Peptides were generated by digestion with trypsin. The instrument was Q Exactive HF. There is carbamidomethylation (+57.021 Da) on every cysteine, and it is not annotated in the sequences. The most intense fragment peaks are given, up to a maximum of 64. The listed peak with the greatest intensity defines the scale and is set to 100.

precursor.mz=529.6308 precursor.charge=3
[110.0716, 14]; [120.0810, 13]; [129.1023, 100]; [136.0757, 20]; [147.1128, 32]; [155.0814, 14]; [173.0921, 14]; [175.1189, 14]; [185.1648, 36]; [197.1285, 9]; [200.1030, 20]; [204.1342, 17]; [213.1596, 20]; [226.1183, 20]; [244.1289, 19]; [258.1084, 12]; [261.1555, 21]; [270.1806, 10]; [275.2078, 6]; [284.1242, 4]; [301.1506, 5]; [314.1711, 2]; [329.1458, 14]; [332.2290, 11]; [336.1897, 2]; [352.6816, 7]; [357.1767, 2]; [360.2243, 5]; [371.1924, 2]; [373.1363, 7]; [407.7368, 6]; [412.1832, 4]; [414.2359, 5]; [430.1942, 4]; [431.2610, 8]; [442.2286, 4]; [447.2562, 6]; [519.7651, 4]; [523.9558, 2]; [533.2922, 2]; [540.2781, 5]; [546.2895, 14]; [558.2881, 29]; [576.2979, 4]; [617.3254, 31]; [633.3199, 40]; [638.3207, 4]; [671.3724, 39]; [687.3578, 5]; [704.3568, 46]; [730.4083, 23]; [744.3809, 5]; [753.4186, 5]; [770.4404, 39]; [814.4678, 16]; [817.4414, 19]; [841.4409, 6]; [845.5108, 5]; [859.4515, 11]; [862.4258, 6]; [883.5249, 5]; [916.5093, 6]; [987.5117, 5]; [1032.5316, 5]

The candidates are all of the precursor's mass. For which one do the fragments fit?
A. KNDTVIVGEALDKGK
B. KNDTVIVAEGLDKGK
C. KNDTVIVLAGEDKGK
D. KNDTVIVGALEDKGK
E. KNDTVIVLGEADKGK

C, KNDTVIVLAGEDKGK.

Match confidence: high, 99%
What each peak is:
y1-H2O+ 129.10
y1+ 147.11
y2+ 204.13
b2-NH3+ 226.12
int. AGE 258.11
int. DKG 301.15
y3+ 332.23
b6++ 336.19
y7++ 352.68
int. LAGE 371.19
int. AGED 373.14
int. NDTV 430.19
y4+ 447.26
p-NH3+++ 523.96
b5-H2O+ 540.28
b5+ 558.29
y5+ 576.30
y6+ 633.32
b6+ 671.37
y7+ 704.36
b7-NH3+ 753.42
b7+ 770.44
y8+ 817.44
b8+ 883.52
y9+ 916.51
Likely interfering peptide: AGAELADAVNK [z=2] - b3+ 200.10, y2+ 261.16, b4+ 329.15, y3+ 360.22, y4+ 431.26, b5+ 442.23, y5+ 546.29, y6+ 617.33, y7+ 730.41, y8+ 859.45, y10+ 987.51